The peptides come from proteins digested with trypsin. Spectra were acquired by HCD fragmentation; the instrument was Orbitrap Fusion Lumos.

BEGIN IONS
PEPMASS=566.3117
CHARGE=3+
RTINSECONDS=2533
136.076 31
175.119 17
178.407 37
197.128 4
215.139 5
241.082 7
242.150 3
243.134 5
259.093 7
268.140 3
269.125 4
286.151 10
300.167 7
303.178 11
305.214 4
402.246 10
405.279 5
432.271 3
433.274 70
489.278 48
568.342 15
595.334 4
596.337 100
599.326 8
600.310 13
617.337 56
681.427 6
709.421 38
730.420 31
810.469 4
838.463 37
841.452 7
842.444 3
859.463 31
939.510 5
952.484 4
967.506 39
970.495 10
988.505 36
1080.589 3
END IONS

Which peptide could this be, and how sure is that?
[TMTpro]-QYLEELQSVQR [confident]

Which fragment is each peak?
136.076 = immonium Y, 175.119 = y(1), 215.139 = internal LE-CO, 241.082 = internal EE-H2O, 242.150 = internal LQ, 243.134 = internal LE, 259.093 = internal EE, 286.151 = y(2)-NH3, 300.167 = y(5)-H2O²⁺, 303.178 = y(2), 305.214 = intact tag, 402.246 = y(3), 405.279 = a(1), 433.274 = b(1), 489.278 = y(4), 568.342 = a(2), 596.337 = b(2), 599.326 = y(5)-H2O, 600.310 = y(5)-NH3, 617.337 = y(5), 681.427 = a(3), 709.421 = b(3), 730.420 = y(6), 810.469 = a(4), 838.463 = b(4), 841.452 = y(7)-H2O, 842.444 = y(7)-NH3, 859.463 = y(7), 939.510 = a(5), 967.506 = b(5), 970.495 = y(8)-H2O, 988.505 = y(8), 1080.589 = b(6)